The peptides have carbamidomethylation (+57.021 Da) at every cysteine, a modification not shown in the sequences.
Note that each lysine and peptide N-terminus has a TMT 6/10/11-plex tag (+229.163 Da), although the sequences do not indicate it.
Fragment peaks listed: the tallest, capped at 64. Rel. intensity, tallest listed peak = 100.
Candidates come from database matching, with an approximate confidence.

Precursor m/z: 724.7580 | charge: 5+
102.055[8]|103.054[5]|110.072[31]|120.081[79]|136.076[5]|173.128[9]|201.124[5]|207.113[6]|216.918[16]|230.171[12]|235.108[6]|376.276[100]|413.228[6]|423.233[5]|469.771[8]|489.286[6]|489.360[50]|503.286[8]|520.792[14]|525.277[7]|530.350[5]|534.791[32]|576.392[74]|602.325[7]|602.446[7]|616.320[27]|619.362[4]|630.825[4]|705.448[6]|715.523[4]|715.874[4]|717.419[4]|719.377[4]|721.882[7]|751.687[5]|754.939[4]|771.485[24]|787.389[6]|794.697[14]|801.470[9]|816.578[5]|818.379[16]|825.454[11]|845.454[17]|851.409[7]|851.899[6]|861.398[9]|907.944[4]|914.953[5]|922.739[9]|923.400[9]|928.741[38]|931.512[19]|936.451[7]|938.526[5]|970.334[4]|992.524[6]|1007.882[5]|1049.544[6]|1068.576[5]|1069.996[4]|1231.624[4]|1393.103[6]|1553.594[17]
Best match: TLVLDCHYPEDEIGHEDEAESDIFSIK [very high]
Modifications: only the fixed ones; Chemical formula: C153[13C]8H245N35[15N]2O55S; Mass error: +2.6 ppm; Intensity explained: 70%; Backbone bonds with an ion: 15 of 26; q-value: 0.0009; Organism: Rattus norvegicus
Peaks accounted for: 102.055 immonium E, 110.072 immonium H, 120.081 immonium F, 136.076 immonium Y, 173.128 int. SI-CO, 201.124 int. SI, 207.113 int. FS-CO, 230.171 intact tag, 235.108 int. FS, 376.276 y1, 489.360 y2, 534.791 b7++, 576.392 y3, 616.320 b8++, 705.448 y4-H2O, 751.687 b17+++, 771.485 b5, 794.697 b18+++, 818.379 b19+++, 851.409 b12++, 861.398 b20+++, 907.944 b13++, 928.741 b22+++, 931.512 b6, 936.451 b14++, 1068.576 b7, 1231.624 b8

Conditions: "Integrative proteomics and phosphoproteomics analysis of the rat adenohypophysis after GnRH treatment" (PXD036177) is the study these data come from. Material from Rattus norvegicus was analysed. Recorded for this sample: material: adenohypophysis; multiplexed conditions: negative control and GnRH (gonadorelin) treated. The digesting enzyme was trypsin. Fragment spectra were generated by HCD and measured on Q Exactive HF.